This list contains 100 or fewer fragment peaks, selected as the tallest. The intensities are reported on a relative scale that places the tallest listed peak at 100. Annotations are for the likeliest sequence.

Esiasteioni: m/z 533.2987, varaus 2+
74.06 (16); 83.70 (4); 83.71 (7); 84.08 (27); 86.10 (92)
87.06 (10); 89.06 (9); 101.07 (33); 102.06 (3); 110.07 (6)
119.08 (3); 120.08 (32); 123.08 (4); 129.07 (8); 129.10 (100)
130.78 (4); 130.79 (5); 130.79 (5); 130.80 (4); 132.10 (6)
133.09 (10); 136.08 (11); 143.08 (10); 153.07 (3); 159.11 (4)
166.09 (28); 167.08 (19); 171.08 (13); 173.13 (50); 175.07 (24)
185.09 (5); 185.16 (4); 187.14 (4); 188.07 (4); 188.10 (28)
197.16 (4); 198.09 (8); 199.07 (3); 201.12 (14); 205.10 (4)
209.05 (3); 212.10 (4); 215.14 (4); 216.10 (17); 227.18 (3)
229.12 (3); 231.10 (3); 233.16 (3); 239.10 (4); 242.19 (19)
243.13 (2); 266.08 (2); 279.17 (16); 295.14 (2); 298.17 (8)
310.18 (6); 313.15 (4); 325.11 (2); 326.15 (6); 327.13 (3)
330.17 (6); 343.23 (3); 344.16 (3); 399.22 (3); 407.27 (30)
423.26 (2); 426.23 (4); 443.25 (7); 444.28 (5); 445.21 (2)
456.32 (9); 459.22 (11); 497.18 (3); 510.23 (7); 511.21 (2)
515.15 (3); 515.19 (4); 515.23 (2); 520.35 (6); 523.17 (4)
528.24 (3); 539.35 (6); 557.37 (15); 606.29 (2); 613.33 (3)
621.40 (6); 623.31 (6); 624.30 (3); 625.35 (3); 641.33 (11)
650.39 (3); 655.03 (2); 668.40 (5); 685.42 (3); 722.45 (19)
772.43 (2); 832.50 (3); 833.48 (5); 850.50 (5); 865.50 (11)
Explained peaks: 166.09 = y1 +F, 279.17 = y2 +L, 407.27 = y3 +K, 520.35 = y4 +I, 621.40 = y5 +T, 722.45 = y6 +T, 850.50 = y7 +Q, 216.10 = b2 +NT, 344.16 = b3 +Q, 445.21 = b4 +T, 832.50 = y7-H2O, 833.48 = y7-NH3, 198.09 = b2-H2O, 199.07 = b2-NH3, 326.15 = b3-H2O, 327.13 = b3-NH3, 528.24 = b5-H2O, 641.33 = b6-H2O, 87.06 = a1, 188.10 = a2, 343.23 = int. TIK, 444.28 = int. TTIK, 456.32 = int. TIKL, 74.06 = imm T, 84.08 = imm K-NH3, 86.10 = imm L/I, 101.07 = imm Q, 120.08 = imm F
Best match: NTQTTIKLF (prob. 99%)
Mods: none
Monoisotopic mass: 1064.5866 Da
Precursor mass error: -3.5 ppm
Bond coverage: 7 of 8
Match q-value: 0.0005
Organism: Homo sapiens
Neutral mass: 1064.583 Da
Order not shown by the fragments: N1-T2

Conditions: Sampled organism(s): Homo sapiens. The sample: material: leukemic blasts; clinical group: acute myeloid leukemia; extract: MHC class I peptides. The analysis was done without digesting the sample with a protease. The peptides were measured on Q Exactive HF.